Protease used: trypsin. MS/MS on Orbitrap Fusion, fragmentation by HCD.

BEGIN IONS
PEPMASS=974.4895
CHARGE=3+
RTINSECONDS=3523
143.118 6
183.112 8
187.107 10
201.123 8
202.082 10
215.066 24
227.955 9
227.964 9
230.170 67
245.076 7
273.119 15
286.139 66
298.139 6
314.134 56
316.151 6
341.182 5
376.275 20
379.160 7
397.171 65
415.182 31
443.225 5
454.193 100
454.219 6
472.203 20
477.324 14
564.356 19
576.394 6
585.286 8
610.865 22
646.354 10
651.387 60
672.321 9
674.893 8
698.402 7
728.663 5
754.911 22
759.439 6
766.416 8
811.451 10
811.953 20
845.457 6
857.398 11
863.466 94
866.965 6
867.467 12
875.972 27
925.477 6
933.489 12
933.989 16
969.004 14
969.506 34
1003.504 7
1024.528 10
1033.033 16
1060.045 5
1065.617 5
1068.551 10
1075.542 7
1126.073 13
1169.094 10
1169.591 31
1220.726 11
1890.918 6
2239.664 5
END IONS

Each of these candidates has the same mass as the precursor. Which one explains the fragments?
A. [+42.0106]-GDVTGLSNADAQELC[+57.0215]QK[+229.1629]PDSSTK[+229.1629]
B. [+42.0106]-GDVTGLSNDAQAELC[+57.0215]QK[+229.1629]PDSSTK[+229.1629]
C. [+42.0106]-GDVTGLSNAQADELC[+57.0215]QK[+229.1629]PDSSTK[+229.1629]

Option C. b and y ion matches: 22 for A, 20 for B and 24 for C.

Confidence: 0.99
Marked peaks: int VT-H2O (183.11) | int VT (201.12) | int SN (202.08) | b2 (215.07) | tag ion (230.17) | int DE (245.08) | int SNA (273.12) | a3 (286.14) | int DVT-H2O (298.14) | b3 (314.13) | int DVT (316.15) | y1 (376.28) | b4-H2O (397.17) | b4 (415.18) | b5-H2O (454.19) | b5 (472.20) | y2 (477.32) | y3 (564.36) | b6 (585.29) | y7(2+) (610.87) | int C[+57.0215]QK[+229.1629] (646.35) | y4 (651.39) | b7 (672.32) | y8(2+) (674.89) | int QK[+229.1629]PD (698.40) | y9(2+) (754.91) | int LC[+57.0215]QK[+229.1629] (759.44) | y5 (766.42) | y10(2+) (811.45) | y10(2+) M+1 (811.95) | y6-H2O (845.46) | b9 (857.40) | y6 (863.47) | y11-H2O(2+) (866.97) | y11-NH3(2+) (867.47) | y11(2+) (875.97) | y12(2+) (933.49) | y12(2+) M+1 (933.99) | y13(2+) (969.00) | y14-NH3(2+) (1024.53) | y14(2+) (1033.03) | y15-NH3(2+) (1060.05) | y15(2+) (1068.55) | y17(2+) (1169.09) | y7 (1220.73)